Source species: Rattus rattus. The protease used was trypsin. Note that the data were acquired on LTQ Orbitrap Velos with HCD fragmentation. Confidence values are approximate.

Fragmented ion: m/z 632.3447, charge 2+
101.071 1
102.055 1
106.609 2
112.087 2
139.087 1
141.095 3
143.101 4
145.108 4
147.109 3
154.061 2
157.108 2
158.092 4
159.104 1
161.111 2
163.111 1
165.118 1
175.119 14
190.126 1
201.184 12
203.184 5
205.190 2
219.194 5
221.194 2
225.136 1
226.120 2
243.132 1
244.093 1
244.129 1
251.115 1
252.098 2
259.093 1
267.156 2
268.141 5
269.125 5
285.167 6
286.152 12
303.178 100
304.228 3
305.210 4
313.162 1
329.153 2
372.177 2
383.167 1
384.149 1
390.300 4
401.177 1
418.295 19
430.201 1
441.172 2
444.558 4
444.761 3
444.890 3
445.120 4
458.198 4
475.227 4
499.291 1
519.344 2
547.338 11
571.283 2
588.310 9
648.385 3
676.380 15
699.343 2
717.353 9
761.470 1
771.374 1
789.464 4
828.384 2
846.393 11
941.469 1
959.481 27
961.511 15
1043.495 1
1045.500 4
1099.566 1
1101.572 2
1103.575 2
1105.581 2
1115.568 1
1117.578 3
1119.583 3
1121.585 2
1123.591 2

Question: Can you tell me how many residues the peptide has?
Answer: It contains 8 residues.

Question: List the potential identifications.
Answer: [iTRAQ8plex]-LEELGDQR, very high, 99%

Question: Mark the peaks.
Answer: 175.119 -> y1 | 303.178 -> y2 | 475.227 -> y4 | 588.310 -> y5 | 717.353 -> y6 | 846.393 -> y7 | 418.295 -> b1 | 547.338 -> b2 | 676.380 -> b3 | 789.464 -> b4 | 961.511 -> b6 | 157.108 -> y1-H2O | 158.092 -> y1-NH3 | 285.167 -> y2-H2O | 286.152 -> y2-NH3 | 401.177 -> y3-NH3 | 458.198 -> y4-NH3 | 571.283 -> y5-NH3 | 699.343 -> y6-H2O | 828.384 -> y7-H2O | 390.300 -> a1 | 519.344 -> a2 | 648.385 -> a3 | 761.470 -> a4 | 243.132 -> int EL | 244.093 -> int DQ | 259.093 -> int EE | 372.177 -> int EEL | 101.071 -> immonium Q | 102.055 -> immonium E | 112.087 -> immonium R-NH3 | 305.210 -> intact tag

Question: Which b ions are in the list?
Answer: b1, b2, b3, b4 and b6.